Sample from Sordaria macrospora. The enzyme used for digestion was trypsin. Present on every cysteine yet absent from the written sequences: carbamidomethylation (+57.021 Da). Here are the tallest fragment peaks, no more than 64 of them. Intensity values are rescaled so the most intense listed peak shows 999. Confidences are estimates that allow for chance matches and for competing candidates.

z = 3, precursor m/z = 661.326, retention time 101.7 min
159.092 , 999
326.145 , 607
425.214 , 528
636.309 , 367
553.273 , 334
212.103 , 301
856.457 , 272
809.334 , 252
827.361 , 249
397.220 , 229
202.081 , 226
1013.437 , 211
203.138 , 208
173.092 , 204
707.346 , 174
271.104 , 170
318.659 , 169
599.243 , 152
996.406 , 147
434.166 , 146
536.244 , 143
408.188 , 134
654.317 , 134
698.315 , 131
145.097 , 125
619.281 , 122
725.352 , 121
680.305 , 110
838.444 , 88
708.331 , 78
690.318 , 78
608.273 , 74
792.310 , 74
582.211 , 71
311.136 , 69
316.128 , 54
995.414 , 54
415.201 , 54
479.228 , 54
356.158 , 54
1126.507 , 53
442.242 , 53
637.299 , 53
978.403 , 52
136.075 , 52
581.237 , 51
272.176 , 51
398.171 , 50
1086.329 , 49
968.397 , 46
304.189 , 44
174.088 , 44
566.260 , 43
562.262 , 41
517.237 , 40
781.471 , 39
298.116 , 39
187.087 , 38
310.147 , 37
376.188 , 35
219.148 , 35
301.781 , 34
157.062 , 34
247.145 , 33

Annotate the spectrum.
203.138 (y2 +AL), 304.189 (y3 +T), 856.457 (y8), 202.081 (b2 +NS), 599.243 (b5 +SYF), 698.315 (b6 +V), 827.361 (b7 +E), 1013.437 (b8 +W), 1126.507 (b9 +I), 838.444 (y8-H2O), 271.104 (b3-H2O), 434.166 (b4-H2O), 581.237 (b5-H2O), 582.211 (b5-NH3), 680.305 (b6-H2O), 809.334 (b7-H2O), 995.414 (b8-H2O), 996.406 (b8-NH3), 174.088 (a2), 145.097 (TA-CO internal), 173.092 (TA internal), 212.103 (PN internal), 219.148 (FV-CO internal), 247.145 (FV internal), 298.116 (EW-H2O internal), 311.136 (YF internal), 316.128 (EW internal), 326.145 (PNN internal), 376.188 (FVE internal), 398.171 (SYF internal), 415.201 (VEW internal), 425.214 (PNNV internal), 553.273 (PNNVQ internal), 654.317 (PNNVQT internal), 136.075 (Imm-Y), 159.092 (Imm-W)

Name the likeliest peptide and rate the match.
NSSYFVEWIPNNVQTAL (99%)

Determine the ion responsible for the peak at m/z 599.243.
m/z 599.243 is b5: the first 5 residues (NSSYF), charge 1+.